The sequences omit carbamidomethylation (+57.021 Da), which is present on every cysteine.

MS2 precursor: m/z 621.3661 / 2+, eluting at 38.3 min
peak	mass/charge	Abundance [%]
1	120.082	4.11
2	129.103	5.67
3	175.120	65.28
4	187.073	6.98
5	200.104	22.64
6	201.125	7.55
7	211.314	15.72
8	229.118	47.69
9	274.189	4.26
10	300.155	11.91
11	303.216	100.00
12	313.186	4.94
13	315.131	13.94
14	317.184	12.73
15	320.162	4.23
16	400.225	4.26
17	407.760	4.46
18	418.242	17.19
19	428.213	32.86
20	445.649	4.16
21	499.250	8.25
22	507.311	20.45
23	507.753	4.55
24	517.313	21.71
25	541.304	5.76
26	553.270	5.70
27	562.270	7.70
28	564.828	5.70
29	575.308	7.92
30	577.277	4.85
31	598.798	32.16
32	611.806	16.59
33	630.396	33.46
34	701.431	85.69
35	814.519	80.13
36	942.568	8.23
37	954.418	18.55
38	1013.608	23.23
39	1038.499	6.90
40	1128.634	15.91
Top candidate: IDAQLAIVDKR
Estimated confidence: confident
Mods: none
Molecular formula: C54H96N16O17
Precursor error: +3.0 ppm
Intensity explained: 80%
Backbone bonds with an ion: 10 of 10
Protein match: Ribose-phosphate pyrophosphokinase (prsA, Q57BY4)
Measured neutral mass: 1240.718 Da
Order taken from the database: none
Matched peaks:
175.120: y(1)
187.073: internal DA
200.104: internal AQ
201.125: a(2)
229.118: b(2)
300.155: b(3)
303.216: y(2)
313.186: internal AQL
315.131: internal DAQ
400.225: y(3)-H2O
407.760: y(7)++
418.242: y(3)
428.213: b(4)
507.311: y(9)++
517.313: y(4)
541.304: b(5)
564.828: y(10)++
630.396: y(5)
701.431: y(6)
814.519: y(7)
942.568: y(8)
1013.608: y(9)
1128.634: y(10)

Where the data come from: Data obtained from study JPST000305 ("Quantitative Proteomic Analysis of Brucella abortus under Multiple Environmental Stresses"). The material is from Brucella abortus. The sample: strain: 104-M; material: cells. Cleaved with trypsin. The peptides were measured on Q Exactive.